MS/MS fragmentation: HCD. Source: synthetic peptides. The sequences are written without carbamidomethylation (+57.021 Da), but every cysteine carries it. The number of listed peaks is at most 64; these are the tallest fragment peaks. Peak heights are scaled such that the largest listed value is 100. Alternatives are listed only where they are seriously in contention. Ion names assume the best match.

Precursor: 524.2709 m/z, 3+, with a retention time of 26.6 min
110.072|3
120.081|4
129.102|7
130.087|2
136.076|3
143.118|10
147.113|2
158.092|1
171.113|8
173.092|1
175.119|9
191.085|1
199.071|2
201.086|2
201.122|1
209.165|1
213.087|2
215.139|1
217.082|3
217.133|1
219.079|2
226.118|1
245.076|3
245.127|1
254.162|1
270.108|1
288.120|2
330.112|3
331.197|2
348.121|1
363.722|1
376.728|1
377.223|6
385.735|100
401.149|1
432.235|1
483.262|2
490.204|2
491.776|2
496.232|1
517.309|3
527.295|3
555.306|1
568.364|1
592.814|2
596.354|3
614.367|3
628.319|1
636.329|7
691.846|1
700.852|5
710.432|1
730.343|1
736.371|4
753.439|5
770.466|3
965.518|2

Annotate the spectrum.
175.12 (y1 +R), 517.31 (y4 +TLQ), 770.47 (y6 +PR), 385.74 (y6^2+), 491.78 (y8^2+ +PD), 527.30 (y9^2+ +A), 592.81 (y10^2+ +M), 636.33 (y11^2+ +S), 700.85 (y12^2+ +E), 736.37 (y13^2+ +A), 171.11 (b2 +VA), 158.09 (y1-17), 753.44 (y6-17), 376.73 (y6-18^2+), 377.22 (y6-17^2+), 965.52 (y8-17), 483.26 (y8-17^2+), 691.85 (y12-18^2+), 143.12 (a2), 173.09 (int(AE-28)), 191.09 (int(SM-28)), 199.07 (int(ES-18)), 201.09 (int(AE)), 213.09 (int(PD)), 215.14 (int(TL)), 217.08 (int(ES)), 219.08 (int(SM)), 254.16 (int(PR)), 270.11 (int(AES-18)), 288.12 (int(AES)), 330.11 (int(ESM-18)), 348.12 (int(ESM)), 596.35 (int(PRTLQ))

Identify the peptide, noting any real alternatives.
1. VAESMAPDPRTLQR, probability 99%

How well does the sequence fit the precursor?
A theoretical m/z of 524.2717 puts the error at -1.6 ppm.

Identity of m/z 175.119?
The identity of the m/z 175.119 peak is y1: the last residue (R), charge 1+.